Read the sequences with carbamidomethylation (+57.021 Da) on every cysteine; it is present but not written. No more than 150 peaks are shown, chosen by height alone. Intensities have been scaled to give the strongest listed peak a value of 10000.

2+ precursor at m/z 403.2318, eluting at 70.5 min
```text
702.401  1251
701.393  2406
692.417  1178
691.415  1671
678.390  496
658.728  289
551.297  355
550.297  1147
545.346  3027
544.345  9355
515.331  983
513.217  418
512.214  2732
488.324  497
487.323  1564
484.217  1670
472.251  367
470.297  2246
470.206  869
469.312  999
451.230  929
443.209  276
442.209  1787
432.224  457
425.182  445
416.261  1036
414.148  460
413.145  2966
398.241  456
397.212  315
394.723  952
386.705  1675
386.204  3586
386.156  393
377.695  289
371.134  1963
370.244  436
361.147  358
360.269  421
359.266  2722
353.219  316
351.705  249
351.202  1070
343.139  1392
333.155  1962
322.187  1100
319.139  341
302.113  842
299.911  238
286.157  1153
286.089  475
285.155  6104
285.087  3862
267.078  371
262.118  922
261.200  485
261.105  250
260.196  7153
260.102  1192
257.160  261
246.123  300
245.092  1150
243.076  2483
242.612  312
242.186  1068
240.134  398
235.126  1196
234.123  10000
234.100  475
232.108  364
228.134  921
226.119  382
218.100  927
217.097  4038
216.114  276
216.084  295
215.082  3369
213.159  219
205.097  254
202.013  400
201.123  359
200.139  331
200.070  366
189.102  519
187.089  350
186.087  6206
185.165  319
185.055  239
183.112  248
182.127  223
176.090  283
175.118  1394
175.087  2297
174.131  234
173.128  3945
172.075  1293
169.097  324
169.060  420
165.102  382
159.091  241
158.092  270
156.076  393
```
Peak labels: 234.123 a2, 235.126 a2 iso1, 242.186 y2-H2O, 245.092 b2-NH3, 260.196 y2, 261.200 y2 iso1, 262.118 b2, 285.155 int(GQV), 286.157 int(GQV) iso1, 302.113 b3-NH3, 319.139 b3, 333.155 int(FGQ), 359.266 y3, 360.269 y3 iso1, 394.723 precursor-NH3++, 398.241 int(GQVL), 432.224 int(FGQV), 469.312 y4-H2O, 470.297 y4-NH3, 487.323 y4, 488.324 y4 iso1, 544.345 y5, 545.346 y5 iso1, 691.415 y6, 692.417 y6 iso1
Ranked matches:
1. NFGQVLK (confidence 0.99)
Modified residues: none; Molecular formula: C37H60N10O10; Theoretical neutral mass: 804.4494 Da; Error: -0.4 ppm; Share of listed intensity explained: 43%; Cleavages seen: 5 of 6; From protein: Chaperone protein HtpG (htpG, Q9I3C5); Organism: Pseudomonas aeruginosa; Observed mass: 804.449 Da; Residues the ladder does not order: L6-K7

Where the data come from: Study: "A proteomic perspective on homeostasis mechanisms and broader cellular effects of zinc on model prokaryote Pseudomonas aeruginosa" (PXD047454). Organism(s): Pseudomonas aeruginosa PAO1. Digestion protease: trypsin. Measured on Q Exactive.